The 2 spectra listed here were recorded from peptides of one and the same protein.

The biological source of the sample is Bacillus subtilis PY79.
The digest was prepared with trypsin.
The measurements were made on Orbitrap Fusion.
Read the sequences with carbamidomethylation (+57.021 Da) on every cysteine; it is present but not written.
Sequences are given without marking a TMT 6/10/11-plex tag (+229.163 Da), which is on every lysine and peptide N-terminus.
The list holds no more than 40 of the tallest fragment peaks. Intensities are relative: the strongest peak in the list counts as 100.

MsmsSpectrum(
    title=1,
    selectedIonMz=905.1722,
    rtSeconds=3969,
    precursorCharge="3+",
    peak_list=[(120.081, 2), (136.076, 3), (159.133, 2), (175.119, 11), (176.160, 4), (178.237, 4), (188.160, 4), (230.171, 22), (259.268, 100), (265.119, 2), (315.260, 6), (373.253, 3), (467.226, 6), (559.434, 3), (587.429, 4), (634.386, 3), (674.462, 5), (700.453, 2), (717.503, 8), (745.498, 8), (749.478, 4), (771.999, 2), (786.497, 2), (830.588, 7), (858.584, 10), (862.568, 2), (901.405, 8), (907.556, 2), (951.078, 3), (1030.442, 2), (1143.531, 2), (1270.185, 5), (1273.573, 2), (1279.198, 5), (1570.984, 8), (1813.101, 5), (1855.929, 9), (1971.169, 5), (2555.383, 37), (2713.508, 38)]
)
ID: KSALPKEELESAFEYER
Chance of being right: 0.99
Marked peaks: 2713.51 is precursor, 230.17 is whole tag, 175.12 is y1, 858.58 is b4, 1855.93 is y13, 745.50 is b3, 717.50 is a3, 1570.98 is b8, 901.41 is y7, 830.59 is a4, 467.23 is y3, 674.46 is b2, 1971.17 is b12, 1813.10 is b10, 587.43 is b1, 136.08 is imm(Y), 373.25 is b3^2, 559.43 is a1, 1030.44 is y8, 1143.53 is y9, 120.08 is imm(F)

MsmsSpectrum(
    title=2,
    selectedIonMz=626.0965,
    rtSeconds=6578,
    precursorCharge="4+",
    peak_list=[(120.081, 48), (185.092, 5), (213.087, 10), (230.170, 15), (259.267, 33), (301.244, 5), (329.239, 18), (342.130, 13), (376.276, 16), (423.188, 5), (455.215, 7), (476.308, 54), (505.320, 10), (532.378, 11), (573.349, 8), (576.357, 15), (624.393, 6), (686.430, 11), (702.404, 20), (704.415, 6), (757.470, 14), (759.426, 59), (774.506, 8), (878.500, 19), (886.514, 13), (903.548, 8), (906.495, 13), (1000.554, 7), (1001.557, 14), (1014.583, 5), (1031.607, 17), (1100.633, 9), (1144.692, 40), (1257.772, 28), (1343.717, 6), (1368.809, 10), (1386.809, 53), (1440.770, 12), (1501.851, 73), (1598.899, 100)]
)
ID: LTELAENVLQGWDVQAEK
Chance of being right: 0.99
Marked peaks: 376.28 is y1, 576.36 is y3, 230.17 is whole tag, 757.47 is b5, 886.51 is b6, 686.43 is b4, 505.32 is y2, 573.35 is b3, 1000.55 is b7, 704.42 is y4
Likely interfering peptide: VFPEGFPDELLQELEKR [z=4] - 476.31 is b2, 532.38 is y2, 702.40 is b4, 759.43 is b5, 774.51 is y4, 903.55 is y5, 906.50 is b6, 1031.61 is y6, 1144.69 is y7, 1257.77 is y8, 1501.85 is y10, 1598.90 is y11

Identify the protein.
Spore coat protein I (cotI, O34656).

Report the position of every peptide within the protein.
LTELAENVLQGWDVQAEK (30-47), KSALPKEELESAFEYER (331-347).

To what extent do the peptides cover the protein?
The covered part amounts to 35 of 357 residues (10%).